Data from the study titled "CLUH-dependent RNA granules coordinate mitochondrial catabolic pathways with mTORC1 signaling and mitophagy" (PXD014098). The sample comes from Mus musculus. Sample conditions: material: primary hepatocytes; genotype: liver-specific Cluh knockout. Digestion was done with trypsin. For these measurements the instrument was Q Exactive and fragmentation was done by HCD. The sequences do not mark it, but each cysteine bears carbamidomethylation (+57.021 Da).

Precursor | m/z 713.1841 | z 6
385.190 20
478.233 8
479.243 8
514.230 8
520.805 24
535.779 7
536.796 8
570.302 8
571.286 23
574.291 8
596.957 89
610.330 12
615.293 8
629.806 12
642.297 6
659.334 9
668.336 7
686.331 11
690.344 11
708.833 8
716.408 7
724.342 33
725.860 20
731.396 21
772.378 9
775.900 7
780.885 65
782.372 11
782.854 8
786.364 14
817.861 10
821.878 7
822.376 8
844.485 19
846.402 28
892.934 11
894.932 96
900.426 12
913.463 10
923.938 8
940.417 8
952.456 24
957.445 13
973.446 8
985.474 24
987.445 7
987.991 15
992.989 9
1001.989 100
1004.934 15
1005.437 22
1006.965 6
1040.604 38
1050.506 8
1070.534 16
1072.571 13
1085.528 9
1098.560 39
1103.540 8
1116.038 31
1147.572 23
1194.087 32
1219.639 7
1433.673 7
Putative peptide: AFITHGGTN[+0.9840]GIYEAIYHGVPMVGVPMLGDQPHNIAHMEAK
Assignment confidence: 0.85
Competing matches: another sequence or form [0.15]
Chemical formula: C191H289N51O55S3 | Calculated mass: 4273.0547 Da | Cleavages seen: 20 of 39 | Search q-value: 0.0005 | Measured neutral mass: 4273.061 Da | Stretches of unproven order: A1-H5, G6-N9, Y12-A14, I15-H17, P20-M21, V22-G23, G28-Q30, N33-I34, M37-K40
Peak identities: internal-GVPM (385.19) | y4 (478.23) | b5 (570.30) | y10^2 (574.29) | y16^3 (596.96) | y5 (615.29) | y11-17^2 (629.81) | internal-PMLGDQ (642.30) | b19^3 (668.34) | y6 (686.33) | b14-17^2 (708.83) | y13^2 (724.34) | y14-17^2 (772.38) | y14^2 (780.89) | y15^2 (846.40) | y16^2 (894.93) | b9 (900.43) | y8 (913.46) | b17^2 (923.94) | b10-17 (940.42) | b18^2 (952.46) | b10 (957.45) | b19-18^2 (992.99) | b19^2 (1001.99) | y9 (1050.51) | b11 (1070.53) | b21^2 (1116.04) | y10 (1147.57) | b23^2 (1194.09) | b14 (1433.67)